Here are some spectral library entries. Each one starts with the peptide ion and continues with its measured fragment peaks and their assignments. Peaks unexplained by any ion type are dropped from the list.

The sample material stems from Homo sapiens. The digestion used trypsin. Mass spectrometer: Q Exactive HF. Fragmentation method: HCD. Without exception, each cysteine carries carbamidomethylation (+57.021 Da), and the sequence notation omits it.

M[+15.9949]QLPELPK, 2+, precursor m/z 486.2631
129.102;226 (y1-H2O)
130.086;74 (y1-NH3)
147.112;190 (y1)
212.102;133 (b2-CH4SO)
226.154;161 (y2-H2O)
227.139;30 (y2-NH3)
244.165;1000 (y2)
258.090;45 (b2-H2O)
259.074;171 (b2-NH3)
276.100;414 (b2)
292.175;62 (y5 2+)
325.186;172 (b3-CH4SO)
340.186;318 (int(LPE))
357.249;204 (y3)
389.184;297 (b3)
453.268;81 (int(LPEL))
454.265;143 (precursor-CH4SO 2+)
469.206;32 (b4-NH3)
551.282;46 (b5-CH4SO)
583.344;773 (y5)
615.281;54 (b5)
664.364;46 (b6-CH4SO)
696.428;293 (y6)
728.364;40 (b6)
807.458;120 (y7-NH3)
824.488;46 (y7)
Assignment confidence: 99%